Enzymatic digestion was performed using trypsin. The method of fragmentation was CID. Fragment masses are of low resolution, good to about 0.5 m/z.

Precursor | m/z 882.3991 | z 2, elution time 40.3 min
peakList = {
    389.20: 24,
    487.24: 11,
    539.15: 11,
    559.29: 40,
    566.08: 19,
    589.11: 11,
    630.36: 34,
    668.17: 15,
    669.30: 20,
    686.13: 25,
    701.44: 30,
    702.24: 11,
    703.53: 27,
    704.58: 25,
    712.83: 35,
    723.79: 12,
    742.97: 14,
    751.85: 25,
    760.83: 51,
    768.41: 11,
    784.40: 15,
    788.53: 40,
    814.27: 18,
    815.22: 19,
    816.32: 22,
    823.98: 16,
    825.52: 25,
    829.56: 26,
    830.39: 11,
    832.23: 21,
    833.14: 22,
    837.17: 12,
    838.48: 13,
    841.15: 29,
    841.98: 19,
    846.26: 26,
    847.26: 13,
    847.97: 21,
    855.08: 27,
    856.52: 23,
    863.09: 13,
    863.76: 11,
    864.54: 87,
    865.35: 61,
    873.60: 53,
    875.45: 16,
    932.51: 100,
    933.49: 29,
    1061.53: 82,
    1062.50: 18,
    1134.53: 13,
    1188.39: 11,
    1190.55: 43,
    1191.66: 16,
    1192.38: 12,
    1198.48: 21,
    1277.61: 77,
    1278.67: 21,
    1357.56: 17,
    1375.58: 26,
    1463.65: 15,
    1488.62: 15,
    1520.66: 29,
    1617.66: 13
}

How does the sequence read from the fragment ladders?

Precursor (2+) at m/z 882.3991: neutral mass 1762.784 Da.

Starting from water plus a proton (19.018), the y series reads from the C-terminus:
y? 389.20: +370.18 = a stretch of undetermined residues
y? 559.29: +170.09 = a gap that fits A + V, or G + L/I (order open)
y? 630.36: +71.07 = A
y? 701.44: +71.08 = A
y? 788.53: +87.09 = S
y? 875.45: +86.92 = S
y? 932.51: +57.06 = G
y? 1061.53: +129.02 = E
y? 1190.55: +129.02 = E
y? 1277.61: +87.06 = S
y? 1463.65: +186.04 = a gap that fits W, or A + D, or E + G, or S + V (order open)
y? 1520.66: +57.01 = G
Step from the final y ion to the whole peptide (MH+): 243.13 = a gap that fits D + K/Q, or E + N, or G + W, or R + S (order open)

The b ions, taken from the N-terminus, build up from a proton (1.007):
b? 487.24: +486.23 = a stretch of undetermined residues
b? 832.23: +344.99 = a stretch of undetermined residues
b? 1134.53: +302.30 = a stretch of undetermined residues
b? 1375.58: +241.05 = a gap that fits K/Q + L/I (order open)
b? 1488.62: +113.04 = L/I
b? 1617.66: +129.04 = E
What remains between the final b ion and the whole peptide (MH+, less water)? 128.12 = K/Q

These singly charged ions give only part of the sequence: [243.13]G[186.04]SEEGSSAA[170.09]LE(K/Q). Read L as L or I.

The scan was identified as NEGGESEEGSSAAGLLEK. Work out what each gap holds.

NE accounts for the 243.13 gap (calc. 243.086).
GE accounts for the 186.04 gap (calc. 186.064).
GL accounts for the 170.09 gap (calc. 170.106).
The whole peptide comes to 1762.786 Da, against 1762.784 measured.

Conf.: 0.99
Annotation: y3 at 389.20; b5 at 487.24; y5 at 559.29; y6 at 630.36; b7-NH3 at 686.13; y7 at 701.44; y16²⁺ at 760.83; y8 at 788.53; b8-H2O at 814.27; b8-NH3 at 815.22; y17²⁺ at 825.52; b8 at 832.23; parent-H2O²⁺ at 873.60; y9 at 875.45; y10 at 932.51; y10 isotope at 933.49; y11 at 1061.53; y11 isotope at 1062.50; b12 at 1134.53; b13-NH3 at 1188.39; y12 at 1190.55; y12 isotope at 1191.66; y13 at 1277.61; y13 isotope at 1278.67; b15-H2O at 1357.56; b15 at 1375.58; y15 at 1463.65; b16 at 1488.62; y16 at 1520.66; b17 at 1617.66